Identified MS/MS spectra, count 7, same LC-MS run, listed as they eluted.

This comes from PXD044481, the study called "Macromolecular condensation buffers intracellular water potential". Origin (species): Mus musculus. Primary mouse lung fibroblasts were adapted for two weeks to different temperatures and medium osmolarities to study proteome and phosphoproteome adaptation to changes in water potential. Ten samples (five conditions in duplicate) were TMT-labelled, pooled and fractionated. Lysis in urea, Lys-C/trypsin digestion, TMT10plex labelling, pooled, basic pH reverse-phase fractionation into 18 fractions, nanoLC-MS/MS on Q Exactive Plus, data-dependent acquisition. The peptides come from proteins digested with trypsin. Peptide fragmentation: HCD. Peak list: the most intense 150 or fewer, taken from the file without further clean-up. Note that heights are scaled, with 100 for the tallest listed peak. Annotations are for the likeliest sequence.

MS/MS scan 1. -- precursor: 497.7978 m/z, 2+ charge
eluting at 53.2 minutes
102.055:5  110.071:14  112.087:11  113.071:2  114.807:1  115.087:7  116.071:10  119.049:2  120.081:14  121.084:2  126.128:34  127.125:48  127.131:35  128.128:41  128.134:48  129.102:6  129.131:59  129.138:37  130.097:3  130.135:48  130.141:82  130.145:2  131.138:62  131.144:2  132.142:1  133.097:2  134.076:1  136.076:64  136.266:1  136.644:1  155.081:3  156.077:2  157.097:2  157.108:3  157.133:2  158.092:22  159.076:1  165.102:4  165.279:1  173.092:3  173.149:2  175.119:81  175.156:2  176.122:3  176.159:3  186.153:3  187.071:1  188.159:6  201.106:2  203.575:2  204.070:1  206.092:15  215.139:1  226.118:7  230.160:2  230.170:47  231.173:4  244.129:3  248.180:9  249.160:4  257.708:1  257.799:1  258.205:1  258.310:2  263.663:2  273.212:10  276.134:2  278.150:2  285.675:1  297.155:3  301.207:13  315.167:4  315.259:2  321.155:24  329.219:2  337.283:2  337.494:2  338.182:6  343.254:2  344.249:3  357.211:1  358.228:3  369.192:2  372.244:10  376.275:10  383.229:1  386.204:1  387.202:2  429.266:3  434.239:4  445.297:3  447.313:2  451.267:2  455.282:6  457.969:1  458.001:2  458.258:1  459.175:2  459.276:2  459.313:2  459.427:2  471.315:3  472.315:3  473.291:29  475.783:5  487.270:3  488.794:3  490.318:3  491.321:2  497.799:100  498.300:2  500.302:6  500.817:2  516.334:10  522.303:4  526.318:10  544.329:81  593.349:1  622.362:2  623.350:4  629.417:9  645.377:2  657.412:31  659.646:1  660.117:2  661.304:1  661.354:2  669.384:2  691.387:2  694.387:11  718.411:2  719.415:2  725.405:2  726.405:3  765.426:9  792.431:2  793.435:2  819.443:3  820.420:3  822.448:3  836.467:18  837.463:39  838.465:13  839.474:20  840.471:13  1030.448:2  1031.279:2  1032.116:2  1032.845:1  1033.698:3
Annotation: 175.119 [y1], 338.182 [y2], 451.267 [y3], 522.303 [y4], 623.350 [y5], 694.387 [y6], 301.207 [b1], 372.244 [b2], 473.291 [b3], 544.329 [b4], 657.412 [b5], 157.108 [y1-H2O], 158.092 [y1-NH3], 321.155 [y2-NH3], 434.239 [y3-NH3], 455.282 [b3-H2O], 526.318 [b4-H2O], 273.212 [a1], 344.249 [a2], 445.297 [a3], 516.334 [a4], 629.417 [a5], 488.794 [parent-H2O^2+], 497.799 [parent^2+], 155.081 [int. AT-H2O], 173.092 [int. AT], 226.118 [int. ATA-H2O], 244.129 [int. ATA], 357.211 [int. ATAI], 112.087 [immonium R-NH3], 136.076 [immonium Y], 230.170 [tag ion], 126.128 [tag reporter], 127.125 [tag reporter], 127.131 [tag reporter], 128.128 [tag reporter], 128.134 [tag reporter], 129.131 [tag reporter], 129.138 [tag reporter], 130.135 [tag reporter], 130.141 [tag reporter], 130.145 [tag reporter], 131.138 [tag reporter], 131.144 [tag reporter], 132.142 [tag reporter M+1], 176.122 [y1 M+1], 231.173 [tag ion M+1], 498.300 [parent^2+ M+1]
Assignment: (tmt)-AATAIYR [0.99]

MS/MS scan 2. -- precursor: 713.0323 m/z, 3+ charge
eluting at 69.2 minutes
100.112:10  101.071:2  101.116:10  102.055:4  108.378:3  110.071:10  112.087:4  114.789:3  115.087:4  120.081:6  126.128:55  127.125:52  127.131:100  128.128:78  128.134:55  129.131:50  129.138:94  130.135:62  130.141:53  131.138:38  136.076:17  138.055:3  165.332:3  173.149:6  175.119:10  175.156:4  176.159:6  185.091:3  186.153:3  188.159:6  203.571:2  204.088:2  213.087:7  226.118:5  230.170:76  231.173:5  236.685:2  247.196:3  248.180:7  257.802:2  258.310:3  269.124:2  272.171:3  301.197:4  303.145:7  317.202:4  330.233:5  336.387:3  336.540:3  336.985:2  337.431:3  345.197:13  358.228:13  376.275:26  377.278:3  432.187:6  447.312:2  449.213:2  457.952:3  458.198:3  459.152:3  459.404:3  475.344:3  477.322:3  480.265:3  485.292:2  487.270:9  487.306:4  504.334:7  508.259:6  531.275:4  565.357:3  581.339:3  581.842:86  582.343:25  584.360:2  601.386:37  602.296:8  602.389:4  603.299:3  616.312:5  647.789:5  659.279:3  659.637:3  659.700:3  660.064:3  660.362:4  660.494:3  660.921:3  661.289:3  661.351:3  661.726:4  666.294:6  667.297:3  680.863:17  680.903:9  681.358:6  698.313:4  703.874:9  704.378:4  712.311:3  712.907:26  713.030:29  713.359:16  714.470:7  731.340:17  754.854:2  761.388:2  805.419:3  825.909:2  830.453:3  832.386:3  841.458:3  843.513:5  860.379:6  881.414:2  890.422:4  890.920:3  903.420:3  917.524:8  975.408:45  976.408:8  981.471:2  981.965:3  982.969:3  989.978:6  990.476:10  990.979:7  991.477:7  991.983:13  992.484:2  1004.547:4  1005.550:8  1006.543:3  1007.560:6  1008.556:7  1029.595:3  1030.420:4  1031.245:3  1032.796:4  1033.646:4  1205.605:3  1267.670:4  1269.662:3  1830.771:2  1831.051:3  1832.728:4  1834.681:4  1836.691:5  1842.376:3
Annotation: 376.275 [y1], 504.334 [y2], 601.386 [y3], 301.197 [y3^2+], 843.513 [y5], 581.842 [y7^2+], 703.874 [y9^2+], 761.388 [y10^2+], 825.909 [y11^2+], 358.228 [b1], 487.270 [b2], 616.312 [b3], 731.340 [b4], 860.379 [b5], 975.408 [b6], 647.789 [b8^2+], 881.414 [b12^2+], 487.306 [y2-NH3], 584.360 [y3-NH3], 330.233 [a1], 832.386 [a5], 713.030 [parent^3+], 449.213 [int. YRE], 101.071 [immonium Q], 102.055 [immonium E], 112.087 [immonium R-NH3], 136.076 [immonium Y], 230.170 [tag ion], 126.128 [tag reporter], 127.125 [tag reporter], 127.131 [tag reporter], 128.128 [tag reporter], 128.134 [tag reporter], 129.131 [tag reporter], 129.138 [tag reporter], 130.135 [tag reporter], 130.141 [tag reporter], 131.138 [tag reporter], 231.173 [tag ion M+1], 377.278 [y1 M+1], 582.343 [y7^2+ M+1], 602.389 [y3 M+1], 704.378 [y9^2+ M+1], 713.359 [parent^3+ M+1], 976.408 [b6 M+1]
Assignment: (tmt)-QEEDEDYRELPQK(tmt) [0.99]

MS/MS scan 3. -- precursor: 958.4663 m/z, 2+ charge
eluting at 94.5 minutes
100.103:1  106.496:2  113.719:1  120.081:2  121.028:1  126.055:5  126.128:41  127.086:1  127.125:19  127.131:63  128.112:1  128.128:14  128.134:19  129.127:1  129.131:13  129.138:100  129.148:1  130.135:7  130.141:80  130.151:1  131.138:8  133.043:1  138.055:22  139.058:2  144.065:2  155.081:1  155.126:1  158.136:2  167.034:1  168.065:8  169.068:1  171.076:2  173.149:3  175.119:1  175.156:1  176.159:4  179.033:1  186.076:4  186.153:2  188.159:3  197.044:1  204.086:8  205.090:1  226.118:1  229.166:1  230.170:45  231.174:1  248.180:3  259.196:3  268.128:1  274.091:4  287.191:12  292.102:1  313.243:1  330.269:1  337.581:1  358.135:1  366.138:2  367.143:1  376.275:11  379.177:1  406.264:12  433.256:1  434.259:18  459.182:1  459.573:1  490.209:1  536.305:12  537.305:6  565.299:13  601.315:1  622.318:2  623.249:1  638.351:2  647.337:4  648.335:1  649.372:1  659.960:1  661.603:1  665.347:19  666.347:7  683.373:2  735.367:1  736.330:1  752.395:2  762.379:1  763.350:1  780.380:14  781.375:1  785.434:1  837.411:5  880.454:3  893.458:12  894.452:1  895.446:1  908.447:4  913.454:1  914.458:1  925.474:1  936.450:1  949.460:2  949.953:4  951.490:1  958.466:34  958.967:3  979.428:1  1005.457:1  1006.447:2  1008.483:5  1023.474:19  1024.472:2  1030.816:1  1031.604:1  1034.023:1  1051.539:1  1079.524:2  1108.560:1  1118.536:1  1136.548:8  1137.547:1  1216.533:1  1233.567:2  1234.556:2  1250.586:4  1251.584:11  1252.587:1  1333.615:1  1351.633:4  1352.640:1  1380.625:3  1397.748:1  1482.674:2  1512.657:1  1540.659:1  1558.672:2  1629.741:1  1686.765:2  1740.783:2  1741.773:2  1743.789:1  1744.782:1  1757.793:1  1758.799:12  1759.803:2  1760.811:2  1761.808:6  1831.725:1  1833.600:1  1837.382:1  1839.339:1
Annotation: 376.275 [y1], 536.305 [y2], 665.347 [y3], 893.458 [y5], 1008.483 [y6], 1079.524 [y7], 1250.586 [y9], 1351.633 [y10], 1482.674 [y11], 1629.741 [y12], 287.191 [b1], 434.259 [b2], 565.299 [b3], 837.411 [b6], 908.447 [b7], 1023.474 [b8], 1136.548 [b9], 1251.584 [b10], 1380.625 [b11], 1540.659 [b12], 647.337 [y3-H2O], 1333.615 [y10-H2O], 762.379 [b5-H2O], 1005.457 [b8-H2O], 1006.447 [b8-NH3], 1233.567 [b10-H2O], 259.196 [a1], 406.264 [a2], 880.454 [a7], 1108.560 [a9], 1352.640 [a11], 1512.657 [a12], 949.460 [parent-H2O^2+], 949.953 [parent-NH3^2+], 958.466 [parent^2+], 358.135 [int. NGAD], 120.081 [immonium F], 133.043 [immonium C(cam)], 230.170 [tag ion], 126.128 [tag reporter], 127.125 [tag reporter], 127.131 [tag reporter], 128.128 [tag reporter], 128.134 [tag reporter], 129.127 [tag reporter], 129.131 [tag reporter], 129.138 [tag reporter], 130.135 [tag reporter], 130.141 [tag reporter], 131.138 [tag reporter], 231.174 [tag ion M+1], 537.305 [y2 M+1], 648.335 [y3-H2O M+1], 666.347 [y3 M+1], 958.967 [parent^2+ M+1], 1024.472 [b8 M+1], 1137.547 [b9 M+1], 1252.587 [b10 M+1]
Assignment: (tmt)-GFMTNGADIDEC(cam)K(tmt) [0.99]

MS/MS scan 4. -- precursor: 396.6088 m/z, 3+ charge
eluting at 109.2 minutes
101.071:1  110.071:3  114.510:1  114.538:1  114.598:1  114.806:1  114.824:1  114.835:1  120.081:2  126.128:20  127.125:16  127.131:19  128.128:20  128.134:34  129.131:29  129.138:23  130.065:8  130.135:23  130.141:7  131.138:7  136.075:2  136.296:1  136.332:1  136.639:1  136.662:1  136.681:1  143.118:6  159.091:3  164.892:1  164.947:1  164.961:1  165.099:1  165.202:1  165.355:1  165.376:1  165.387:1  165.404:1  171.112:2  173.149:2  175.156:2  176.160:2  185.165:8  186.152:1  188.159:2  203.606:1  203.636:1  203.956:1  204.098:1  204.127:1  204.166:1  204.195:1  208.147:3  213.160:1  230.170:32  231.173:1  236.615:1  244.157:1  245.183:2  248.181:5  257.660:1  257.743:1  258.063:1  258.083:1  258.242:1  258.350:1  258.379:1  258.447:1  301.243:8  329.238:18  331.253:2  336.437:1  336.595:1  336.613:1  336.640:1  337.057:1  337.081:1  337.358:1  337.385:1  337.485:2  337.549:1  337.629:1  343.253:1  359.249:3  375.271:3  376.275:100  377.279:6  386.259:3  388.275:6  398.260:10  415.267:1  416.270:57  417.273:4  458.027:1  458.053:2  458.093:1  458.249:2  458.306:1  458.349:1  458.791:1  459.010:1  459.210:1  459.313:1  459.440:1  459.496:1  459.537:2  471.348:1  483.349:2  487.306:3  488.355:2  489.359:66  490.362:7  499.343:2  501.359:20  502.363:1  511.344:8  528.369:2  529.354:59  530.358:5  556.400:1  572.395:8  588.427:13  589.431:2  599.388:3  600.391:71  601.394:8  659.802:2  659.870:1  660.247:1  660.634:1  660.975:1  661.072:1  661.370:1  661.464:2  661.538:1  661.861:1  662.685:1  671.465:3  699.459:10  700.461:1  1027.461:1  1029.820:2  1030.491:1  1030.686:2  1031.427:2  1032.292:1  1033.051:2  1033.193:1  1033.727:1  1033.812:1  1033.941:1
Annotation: 376.275 [y1], 489.359 [y2], 245.183 [y2^2+], 588.427 [y3], 329.238 [b1], 416.270 [b2], 529.354 [b3], 600.391 [b4], 699.459 [b5], 359.249 [y1-NH3], 471.348 [y2-H2O], 398.260 [b2-H2O], 511.344 [b3-H2O], 301.243 [a1], 388.275 [a2], 501.359 [a3], 572.395 [a4], 671.465 [a5], 143.118 [int. AV-CO], 171.112 [int. AV], 185.165 [int. VI-CO], 213.160 [int. VI], 230.170 [tag ion], 126.128 [tag reporter], 127.125 [tag reporter], 127.131 [tag reporter], 128.128 [tag reporter], 128.134 [tag reporter], 129.131 [tag reporter], 129.138 [tag reporter], 130.135 [tag reporter], 130.141 [tag reporter], 131.138 [tag reporter], 231.173 [tag ion M+1], 377.279 [y1 M+1], 417.273 [b2 M+1], 490.362 [y2 M+1], 502.363 [a3 M+1], 530.358 [b3 M+1], 589.431 [y3 M+1], 601.394 [b4 M+1], 700.461 [b5 M+1]
Assignment: (tmt)-VSIAVIK(tmt) [0.98]

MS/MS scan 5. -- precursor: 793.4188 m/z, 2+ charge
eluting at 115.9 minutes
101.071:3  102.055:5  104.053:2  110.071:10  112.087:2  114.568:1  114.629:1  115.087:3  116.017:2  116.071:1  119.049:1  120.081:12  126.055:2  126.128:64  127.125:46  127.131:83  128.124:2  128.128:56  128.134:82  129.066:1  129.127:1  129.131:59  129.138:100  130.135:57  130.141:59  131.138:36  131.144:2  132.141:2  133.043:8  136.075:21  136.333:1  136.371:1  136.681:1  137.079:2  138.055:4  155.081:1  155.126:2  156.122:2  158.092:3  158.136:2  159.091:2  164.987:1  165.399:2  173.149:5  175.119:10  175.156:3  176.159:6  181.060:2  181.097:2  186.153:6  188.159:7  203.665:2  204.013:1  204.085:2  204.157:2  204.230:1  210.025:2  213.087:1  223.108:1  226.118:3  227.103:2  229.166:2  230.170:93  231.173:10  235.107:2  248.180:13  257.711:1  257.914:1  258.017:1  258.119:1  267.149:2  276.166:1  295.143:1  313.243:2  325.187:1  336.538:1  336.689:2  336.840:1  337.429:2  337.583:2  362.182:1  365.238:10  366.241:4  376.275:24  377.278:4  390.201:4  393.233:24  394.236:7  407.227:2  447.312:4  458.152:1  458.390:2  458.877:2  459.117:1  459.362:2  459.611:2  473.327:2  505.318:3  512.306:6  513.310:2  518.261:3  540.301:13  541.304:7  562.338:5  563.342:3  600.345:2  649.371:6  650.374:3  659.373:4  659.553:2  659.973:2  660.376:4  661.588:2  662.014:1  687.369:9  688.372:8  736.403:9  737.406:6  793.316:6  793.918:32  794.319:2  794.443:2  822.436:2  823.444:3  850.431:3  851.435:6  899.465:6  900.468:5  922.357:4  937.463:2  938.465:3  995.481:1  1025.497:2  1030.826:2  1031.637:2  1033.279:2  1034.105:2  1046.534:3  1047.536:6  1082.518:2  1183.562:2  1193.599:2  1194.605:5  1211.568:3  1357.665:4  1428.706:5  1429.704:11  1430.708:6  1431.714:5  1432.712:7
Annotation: 376.275 [y1], 505.318 [y2], 562.338 [y3], 649.371 [y4], 325.187 [y4^2+], 736.403 [y5], 899.465 [y6], 1046.534 [y7], 1193.599 [y8], 393.233 [b1], 540.301 [b2], 687.369 [b3], 850.431 [b4], 937.463 [b5], 365.238 [a1], 512.306 [a2], 659.373 [a3], 822.436 [a4], 102.055 [immonium E], 120.081 [immonium F], 136.075 [immonium Y], 230.170 [tag ion], 126.128 [tag reporter], 127.125 [tag reporter], 127.131 [tag reporter], 128.124 [tag reporter], 128.128 [tag reporter], 128.134 [tag reporter], 129.127 [tag reporter], 129.131 [tag reporter], 129.138 [tag reporter], 130.135 [tag reporter], 130.141 [tag reporter], 131.138 [tag reporter], 131.144 [tag reporter], 132.141 [tag reporter M+1], 231.173 [tag ion M+1], 366.241 [a1 M+1], 377.278 [y1 M+1], 394.236 [b1 M+1], 513.310 [a2 M+1], 541.304 [b2 M+1], 563.342 [y3 M+1], 650.374 [y4 M+1], 688.372 [b3 M+1], 737.406 [y5 M+1], 900.468 [y6 M+1]
Assignment: (tmt)-YFFYSSGEK(tmt) [0.99]

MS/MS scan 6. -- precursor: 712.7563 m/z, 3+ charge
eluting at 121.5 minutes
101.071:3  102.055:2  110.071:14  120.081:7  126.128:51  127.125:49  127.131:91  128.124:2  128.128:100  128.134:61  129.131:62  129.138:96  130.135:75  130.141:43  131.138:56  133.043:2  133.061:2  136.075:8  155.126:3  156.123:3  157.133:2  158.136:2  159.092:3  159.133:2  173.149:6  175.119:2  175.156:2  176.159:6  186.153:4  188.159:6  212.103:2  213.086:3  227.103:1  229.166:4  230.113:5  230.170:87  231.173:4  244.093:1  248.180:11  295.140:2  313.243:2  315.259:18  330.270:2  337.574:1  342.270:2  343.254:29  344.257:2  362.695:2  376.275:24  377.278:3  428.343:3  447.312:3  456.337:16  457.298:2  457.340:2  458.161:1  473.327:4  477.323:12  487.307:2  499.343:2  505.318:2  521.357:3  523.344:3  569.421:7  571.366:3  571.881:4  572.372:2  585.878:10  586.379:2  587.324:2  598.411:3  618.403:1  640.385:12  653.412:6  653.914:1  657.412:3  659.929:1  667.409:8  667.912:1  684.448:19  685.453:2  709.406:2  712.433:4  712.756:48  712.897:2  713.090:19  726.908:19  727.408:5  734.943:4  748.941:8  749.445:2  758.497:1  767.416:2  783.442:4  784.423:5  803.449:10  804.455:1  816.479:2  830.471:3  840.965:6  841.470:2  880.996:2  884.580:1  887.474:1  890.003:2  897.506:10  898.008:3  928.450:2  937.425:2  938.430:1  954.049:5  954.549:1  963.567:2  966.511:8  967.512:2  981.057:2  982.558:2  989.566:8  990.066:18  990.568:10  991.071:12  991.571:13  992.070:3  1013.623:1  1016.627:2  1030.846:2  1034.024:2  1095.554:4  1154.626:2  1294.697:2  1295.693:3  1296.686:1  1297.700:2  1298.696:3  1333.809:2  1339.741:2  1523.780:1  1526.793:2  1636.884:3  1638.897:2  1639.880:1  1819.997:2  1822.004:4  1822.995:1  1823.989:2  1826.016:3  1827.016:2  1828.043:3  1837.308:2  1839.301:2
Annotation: 376.275 [y1], 477.323 [y2], 640.385 [y3], 803.449 [y4], 966.511 [y5], 1095.554 [y6], 726.908 [y7^2+], 784.423 [y8^2+], 840.965 [y9^2+], 897.506 [y10^2+], 343.254 [b1], 456.337 [b2], 569.421 [b3], 684.448 [b4], 521.357 [b5^2+], 585.878 [b6^2+], 1333.809 [b7], 667.409 [b7^2+], 748.941 [b8^2+], 830.471 [b9^2+], 880.996 [b10^2+], 315.259 [a1], 428.343 [a2], 712.756 [parent^3+], 487.307 [int. K(tmt)E], 586.379 [int. IDK(tmt)], 102.055 [immonium E], 136.075 [immonium Y], 230.170 [tag ion], 126.128 [tag reporter], 127.125 [tag reporter], 127.131 [tag reporter], 128.124 [tag reporter], 128.128 [tag reporter], 128.134 [tag reporter], 129.131 [tag reporter], 129.138 [tag reporter], 130.135 [tag reporter], 130.141 [tag reporter], 131.138 [tag reporter], 231.173 [tag ion M+1], 344.257 [b1 M+1], 377.278 [y1 M+1], 457.340 [b2 M+1], 667.912 [b7^2+ M+1], 685.453 [b4 M+1], 713.090 [parent^3+ M+1], 727.408 [y7^2+ M+1], 749.445 [b8^2+ M+1], 804.455 [y4 M+1], 841.470 [y9^2+ M+1], 898.008 [y10^2+ M+1], 967.512 [y5 M+1]
Assignment: (tmt)-IIIDK(tmt)EYYYTK(tmt) [0.99]

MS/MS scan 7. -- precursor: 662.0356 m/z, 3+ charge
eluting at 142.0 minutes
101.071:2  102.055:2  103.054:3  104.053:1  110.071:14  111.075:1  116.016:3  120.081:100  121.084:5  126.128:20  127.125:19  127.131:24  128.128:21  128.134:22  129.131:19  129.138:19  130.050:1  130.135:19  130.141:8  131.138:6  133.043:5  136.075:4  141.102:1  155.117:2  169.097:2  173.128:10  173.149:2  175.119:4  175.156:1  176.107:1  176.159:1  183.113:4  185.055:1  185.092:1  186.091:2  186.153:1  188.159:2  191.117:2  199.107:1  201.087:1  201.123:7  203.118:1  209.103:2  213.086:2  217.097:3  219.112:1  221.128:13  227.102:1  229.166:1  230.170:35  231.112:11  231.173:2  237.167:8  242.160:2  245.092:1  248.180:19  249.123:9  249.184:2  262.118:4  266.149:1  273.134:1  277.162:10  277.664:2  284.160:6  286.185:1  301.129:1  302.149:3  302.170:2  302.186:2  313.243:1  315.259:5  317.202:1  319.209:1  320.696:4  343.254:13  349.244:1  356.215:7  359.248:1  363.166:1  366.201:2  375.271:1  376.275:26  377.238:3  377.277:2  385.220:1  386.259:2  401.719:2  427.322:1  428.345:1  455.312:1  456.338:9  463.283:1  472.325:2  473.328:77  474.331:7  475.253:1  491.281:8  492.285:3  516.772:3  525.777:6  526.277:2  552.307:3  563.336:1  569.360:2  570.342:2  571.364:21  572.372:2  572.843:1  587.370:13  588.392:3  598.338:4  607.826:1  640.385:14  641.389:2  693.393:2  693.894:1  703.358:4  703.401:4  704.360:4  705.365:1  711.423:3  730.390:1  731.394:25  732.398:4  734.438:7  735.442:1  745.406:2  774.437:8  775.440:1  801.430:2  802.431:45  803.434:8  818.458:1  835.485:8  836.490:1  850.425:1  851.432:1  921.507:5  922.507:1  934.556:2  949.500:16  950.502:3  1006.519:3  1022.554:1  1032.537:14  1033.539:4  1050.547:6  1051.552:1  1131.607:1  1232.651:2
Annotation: 376.275 [y1], 473.328 [y2], 237.167 [y2^2+], 587.370 [y3], 734.438 [y4], 835.485 [y5], 934.556 [y6], 343.254 [b1], 456.338 [b2], 571.364 [b3], 731.394 [b4], 802.431 [b5], 949.500 [b6], 1050.547 [b7], 359.248 [y1-NH3], 569.360 [y3-H2O], 570.342 [y3-NH3], 818.458 [y5-NH3], 1032.537 [b7-H2O], 1131.607 [b8-H2O], 1232.651 [b9-H2O], 315.259 [a1], 428.345 [a2], 703.401 [a4], 774.437 [a5], 921.507 [a6], 1022.554 [a7], 173.128 [int. TV-CO], 183.113 [int. TV-H2O], 191.117 [int. AF-CO], 201.123 [int. TV], 219.112 [int. AF], 221.128 [int. FT-CO], 231.112 [int. FT-H2O], 249.123 [int. FT], 262.118 [int. FN], 284.160 [int. TVT-H2O], 302.170 [int. TVT], 363.166 [int. TFN], 120.081 [immonium F], 133.043 [immonium C(cam)], 230.170 [tag ion], 126.128 [tag reporter], 127.125 [tag reporter], 127.131 [tag reporter], 128.128 [tag reporter], 128.134 [tag reporter], 129.131 [tag reporter], 129.138 [tag reporter], 130.135 [tag reporter], 130.141 [tag reporter], 131.138 [tag reporter], 121.084 [immonium F M+1], 231.173 [tag ion M+1], 377.277 [y1 M+1], 474.331 [y2 M+1], 572.372 [b3 M+1], 732.398 [b4 M+1], 735.442 [y4 M+1], 775.440 [a5 M+1], 803.434 [b5 M+1], 836.490 [y5 M+1], 922.507 [a6 M+1], 950.502 [b6 M+1], 1033.539 [b7-H2O M+1], 1051.552 [b7 M+1]
Assignment: (tmt)-IIDC(cam)AFTVTFNPK(tmt) [0.99]